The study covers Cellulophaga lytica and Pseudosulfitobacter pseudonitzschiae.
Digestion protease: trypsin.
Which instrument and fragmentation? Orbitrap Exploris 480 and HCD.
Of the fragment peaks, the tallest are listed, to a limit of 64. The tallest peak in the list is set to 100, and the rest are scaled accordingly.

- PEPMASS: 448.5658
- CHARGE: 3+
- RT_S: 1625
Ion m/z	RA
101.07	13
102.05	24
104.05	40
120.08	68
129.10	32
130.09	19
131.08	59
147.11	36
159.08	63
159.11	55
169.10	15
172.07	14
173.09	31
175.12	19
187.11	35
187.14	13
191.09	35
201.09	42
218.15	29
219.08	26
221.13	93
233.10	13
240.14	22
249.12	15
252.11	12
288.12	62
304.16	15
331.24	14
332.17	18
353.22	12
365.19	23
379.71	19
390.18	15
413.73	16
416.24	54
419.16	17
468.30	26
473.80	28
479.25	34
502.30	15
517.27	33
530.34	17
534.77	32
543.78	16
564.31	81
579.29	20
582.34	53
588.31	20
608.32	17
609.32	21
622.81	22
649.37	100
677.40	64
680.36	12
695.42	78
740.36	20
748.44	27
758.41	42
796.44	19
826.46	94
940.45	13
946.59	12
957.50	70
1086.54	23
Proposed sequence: VSAEMMLNHIAK
Confidence: 99%
Mods: none
Elemental formula: C57H98N16O17S2
Calculated monoisotopic mass: 1342.6737 Da
Share of listed intensity explained: 43%
Bond coverage: 11 of 11
Observed mass: 1342.676 Da
Interpreted peaks:
| m/z | ion |
|---|---|
| 102.05 | imm E |
| 104.05 | imm M |
| 129.10 | y1-18 |
| 130.09 | y1-17 |
| 147.11 | y1 |
| 159.11 | a2 |
| 169.10 | b2-18 |
| 187.11 | b2 |
| 218.15 | y2 |
| 240.14 | b3-18 |
| 288.12 | int(SAE) |
| 331.24 | y3 |
| 365.19 | int(LNH) |
| 413.73 | y7^2 |
| 419.16 | int(SAEM) |
| 468.30 | y4 |
| 479.25 | y8^2 |
| 534.77 | y9-18^2 |
| 543.78 | y9^2 |
| 579.29 | y10^2 |
| 582.34 | y5 |
| 622.81 | y11^2 |
| 695.42 | y6 |
| 826.46 | y7 |
| 957.50 | y8 |
| 1086.54 | y9 |